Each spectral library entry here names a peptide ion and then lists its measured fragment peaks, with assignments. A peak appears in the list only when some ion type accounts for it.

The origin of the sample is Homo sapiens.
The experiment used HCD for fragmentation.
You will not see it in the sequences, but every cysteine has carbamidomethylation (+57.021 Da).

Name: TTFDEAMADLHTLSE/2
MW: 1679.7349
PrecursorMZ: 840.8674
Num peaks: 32
110.071 19 Imm-H
120.080 100 Imm-F
175.107 76 a2
185.091 39 b2-H2O
203.101 75 b2
235.088 26 y2
239.113 15 HT internal
245.075 23 DE internal
251.149 15 LH internal
263.101 42 FD internal
316.112 34 DEA internal
332.159 31 b3-H2O
352.197 16 LHT internal
364.148 19 TFD internal
392.143 28 FDE internal
437.213 11 ADLH internal
463.181 19 FDEA internal
465.196 22 b4
568.264 20 y5-H2O
586.280 34 y5
594.229 13 b5
647.263 16 b6-H2O
665.270 11 b6
699.366 26 y6
814.388 19 y7
885.428 37 y8
1016.467 39 y9
1069.490 16 y10-H2O
1087.499 43 y10
1216.551 20 y11
1331.580 32 y12
1478.638 19 y13
How sure: secure

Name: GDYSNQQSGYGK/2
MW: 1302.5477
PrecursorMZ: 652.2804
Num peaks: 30
101.071 5 Imm-Q
129.102 14 y1-H2O
130.086 5 y1-NH3
136.076 100 Imm-Y
145.061 3 a2
147.113 7 y1
173.056 7 b2
186.123 4 y2-H2O
187.108 3 y2-NH3
204.134 26 y2
223.107 5 YS-CO internal
243.108 4 NQ internal
251.102 7 YS internal
318.109 2 b3-H2O
336.119 7 b3
367.198 7 y3
424.221 12 y4
511.250 25 y5
566.260 3 y10^2
621.303 6 y6-H2O
622.283 10 y6-NH3
639.306 13 y6
648.226 2 b6-NH3
749.357 4 y7-H2O
750.341 12 y7-NH3
864.384 5 y8-NH3
881.411 23 y8
950.436 2 y9-H2O
951.416 7 y9-NH3
968.441 31 y9
How sure: secure

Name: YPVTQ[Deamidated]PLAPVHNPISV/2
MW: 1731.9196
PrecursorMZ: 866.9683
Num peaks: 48
136.076 18 Imm-Y
169.134 17 PV-CO internal
183.149 26 PL-CO internal
197.129 18 PV internal
205.118 10 y2
211.144 26 PL internal
233.129 35 a2
252.109 13 HN internal
261.124 65 b2
280.166 20 PVT-H2O internal
282.182 9 PLA internal
298.176 25 PVT internal
325.187 9 NPI internal
360.192 35 b3
415.256 36 y4
427.219 25 PVTQ[Deamidated] internal
443.230 15 b4-H2O
448.231 19 PVHN internal
461.239 20 b4
529.300 11 y5
562.288 15 a5
572.268 20 b5-H2O
590.283 39 b5
602.823 15 b11^2
615.363 11 PLAPVH internal
658.368 8 PVHNPI internal
659.844 53 b12^2
666.357 21 y6
708.377 24 b13^2
764.915 13 b14^2
785.434 9 y15^2
799.423 9 b15-H2O^2
800.413 6 b7
845.453 7 y8-NH3
858.452 8 precursor-NH3^2
862.478 39 y8
871.458 18 b8
933.515 17 y9
1067.579 13 b10
1126.628 6 y11-NH3
1143.654 100 y11
1204.640 14 b11
1254.690 10 y12-H2O
1255.678 7 y12-NH3
1272.693 13 y12
1318.682 36 b12
1373.746 36 y13
1472.818 15 y14
How sure: secure

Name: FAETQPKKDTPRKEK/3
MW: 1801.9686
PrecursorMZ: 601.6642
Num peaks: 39
101.072 5 Imm-Q
102.056 4 Imm-E
120.081 100 Imm-F
129.102 31 y1-H2O
130.087 3 y1-NH3
147.113 6 y1
191.118 43 a2
201.087 4 AE internal
219.113 32 b2
226.155 9 PK internal
230.114 3 TQ internal
348.155 7 b3
379.730 14 y6^2
485.950 3 y12^3
501.290 3 y8^2
528.962 7 y13^3
552.642 7 y14^3
595.660 19 precursor-H2O^3
604.858 4 y10-H2O^2
605.352 5 y10-NH3^2
613.865 34 y10^2
657.407 7 y5
668.888 5 y11-H2O^2
669.387 11 y11-NH3^2
677.897 3 y11^2
719.411 4 y12-H2O^2
719.905 6 y12-NH3^2
728.419 30 y12^2
758.452 9 y6
764.418 8 b13^2
783.935 19 y13-H2O^2
792.940 70 y13^2
819.454 7 y14-H2O^2
819.955 9 y14-H2O^2 M+1
828.458 51 y14^2
873.483 9 y7
1001.578 6 y8
1045.531 8 b9
1226.721 7 y10
How sure: secure

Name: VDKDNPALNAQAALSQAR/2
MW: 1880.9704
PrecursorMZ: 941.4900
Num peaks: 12
246.155 11 y2
458.222 46 b4
461.244 52 y4
572.265 76 b5
716.401 28 y7
834.447 100 y16^2
853.444 26 b8
854.434 15 b17^2
915.487 25 y9
932.485 53 precursor-H2O^2
1029.538 54 y10
1310.719 90 y13
How sure: secure